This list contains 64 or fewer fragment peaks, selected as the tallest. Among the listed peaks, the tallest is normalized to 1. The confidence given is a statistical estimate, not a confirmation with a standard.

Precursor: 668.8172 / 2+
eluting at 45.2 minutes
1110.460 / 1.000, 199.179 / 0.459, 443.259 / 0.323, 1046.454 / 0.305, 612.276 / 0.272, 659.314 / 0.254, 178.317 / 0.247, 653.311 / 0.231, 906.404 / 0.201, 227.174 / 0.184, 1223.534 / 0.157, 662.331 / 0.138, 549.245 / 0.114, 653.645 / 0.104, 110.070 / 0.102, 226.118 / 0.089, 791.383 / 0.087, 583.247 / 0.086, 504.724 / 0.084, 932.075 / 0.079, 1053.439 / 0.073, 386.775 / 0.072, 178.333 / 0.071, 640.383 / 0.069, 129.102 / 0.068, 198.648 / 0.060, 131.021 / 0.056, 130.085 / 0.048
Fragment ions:
* 129.102 = y1-H2O
* 130.085 = y1-NH3
* 199.179 = a2
* 227.174 = b2
* 549.245 = y5
* 612.276 = y11²⁺
* 662.331 = y6
* 791.383 = y7
* 906.404 = y8
* 1053.439 = y9
* 1110.460 = y10
* 1223.534 = y11
Match: ILGM[+15.9949]DELSEADK (confidence 99%)
PTMs: oxidation on M4 | Monoisotopic mass: 1335.6228 Da | Mass error: -2.2 ppm | Neutral mass: 1335.620 Da | Order taken from the database: S8-K12

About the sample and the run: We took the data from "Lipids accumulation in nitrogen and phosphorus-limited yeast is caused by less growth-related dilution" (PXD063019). The study's record names Yarrowia lipolytica and Rhodotorula toruloides. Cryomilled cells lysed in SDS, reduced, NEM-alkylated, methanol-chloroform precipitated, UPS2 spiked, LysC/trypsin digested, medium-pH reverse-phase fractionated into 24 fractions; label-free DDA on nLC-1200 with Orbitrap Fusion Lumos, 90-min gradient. Recorded for this sample: strain: IFO0880; material: cells; method: label-free data-dependent acquisition, Orbitrap Fusion Lumos. Cleaved with trypsin. The technique used to fragment the peptides was HCD.